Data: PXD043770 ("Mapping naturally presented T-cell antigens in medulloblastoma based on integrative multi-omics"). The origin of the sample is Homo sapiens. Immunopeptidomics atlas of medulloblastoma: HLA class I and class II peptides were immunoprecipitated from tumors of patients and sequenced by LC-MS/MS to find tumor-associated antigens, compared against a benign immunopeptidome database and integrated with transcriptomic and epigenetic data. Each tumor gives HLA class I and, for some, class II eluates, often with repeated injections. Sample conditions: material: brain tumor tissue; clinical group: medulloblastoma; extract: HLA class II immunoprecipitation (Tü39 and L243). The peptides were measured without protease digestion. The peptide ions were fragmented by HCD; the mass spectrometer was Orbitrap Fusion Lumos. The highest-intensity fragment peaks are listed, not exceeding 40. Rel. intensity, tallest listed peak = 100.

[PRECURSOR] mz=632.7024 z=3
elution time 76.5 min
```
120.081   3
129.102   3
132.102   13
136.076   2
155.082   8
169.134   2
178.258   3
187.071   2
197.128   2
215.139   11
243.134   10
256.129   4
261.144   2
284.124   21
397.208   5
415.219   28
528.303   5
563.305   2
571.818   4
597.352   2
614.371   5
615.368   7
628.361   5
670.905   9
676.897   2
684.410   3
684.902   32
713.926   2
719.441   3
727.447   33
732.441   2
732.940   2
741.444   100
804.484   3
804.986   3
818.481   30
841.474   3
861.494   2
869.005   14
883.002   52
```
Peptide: TSREIQTAVRLLLPGEL [good, 90%]
PTMs: none
Formula: C83H146N24O26
Theoretical neutral mass: 1895.0840 Da
Precursor error: +0.7 ppm
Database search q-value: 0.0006
Neutral mass: 1895.085 Da
Interpreted peaks: {"y(1)": 132.102, "int(PG)": 155.082, "int(GE)": 187.071, "y(2)-H2O": 243.134, "y(2)": 261.144, "int(PGE)": 284.124, "y(4)-H2O": 397.208, "y(4)": 415.219, "y(5)": 528.303, "b(10)-NH3^2": 563.305, "b(10)^2": 571.818, "b(11)^2": 628.361, "b(12)^2": 684.902, "b(13)-H2O^2": 732.441, "b(13)-H2O^2 M+1": 732.940, "b(13)^2": 741.444, "b(15)^2": 818.481, "b(16)^2": 883.002}